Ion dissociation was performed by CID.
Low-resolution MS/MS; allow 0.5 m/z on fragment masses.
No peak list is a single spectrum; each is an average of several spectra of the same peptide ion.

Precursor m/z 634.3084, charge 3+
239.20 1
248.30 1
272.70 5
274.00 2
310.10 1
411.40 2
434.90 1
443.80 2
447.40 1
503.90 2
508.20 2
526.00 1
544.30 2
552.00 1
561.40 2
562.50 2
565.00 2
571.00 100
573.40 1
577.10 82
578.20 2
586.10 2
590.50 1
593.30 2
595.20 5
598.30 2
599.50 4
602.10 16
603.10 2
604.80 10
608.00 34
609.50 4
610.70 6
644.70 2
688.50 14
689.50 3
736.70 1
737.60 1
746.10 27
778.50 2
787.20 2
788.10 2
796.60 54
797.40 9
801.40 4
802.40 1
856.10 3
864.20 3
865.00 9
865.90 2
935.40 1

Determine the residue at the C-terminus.
Arginine (R)

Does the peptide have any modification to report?
Nope.

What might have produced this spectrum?
ATHTDSVSSEQVDNVRR [very high]

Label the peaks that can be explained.
y4++	272.70
y4	544.30
y15+++	577.10
y16-H2O+++	604.80
y16+++	610.70
y11++	644.70
y12++	688.50
y13++	746.10
y14++	796.60
b16++	864.20
y15++	865.00